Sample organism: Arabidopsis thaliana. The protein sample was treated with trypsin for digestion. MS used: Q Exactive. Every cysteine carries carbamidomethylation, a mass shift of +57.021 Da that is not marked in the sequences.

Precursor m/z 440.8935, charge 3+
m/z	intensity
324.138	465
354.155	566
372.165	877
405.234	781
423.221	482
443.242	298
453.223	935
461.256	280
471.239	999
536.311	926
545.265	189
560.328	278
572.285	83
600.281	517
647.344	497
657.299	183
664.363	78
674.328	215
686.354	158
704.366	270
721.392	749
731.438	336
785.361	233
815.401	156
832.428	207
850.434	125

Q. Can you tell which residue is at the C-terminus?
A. Lysine, i.e. K.

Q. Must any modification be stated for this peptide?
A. No, there is none to report.

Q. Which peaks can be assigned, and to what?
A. 471.24 is b4 | 453.22 is b4-H2O | 536.31 is y4 | 372.17 is b3 | 721.39 is y6 | 354.16 is b3-H2O | 600.28 is b5 | 647.34 is y5-NH3 | 423.22 is y3 | 443.24 is a4 | 704.37 is y6-NH3 | 785.36 is b7 | 832.43 is y7-H2O | 657.30 is b6 | 850.43 is y7 | 572.29 is a5 | 664.36 is y5

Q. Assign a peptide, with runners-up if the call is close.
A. HFSVEGQLEFK - very high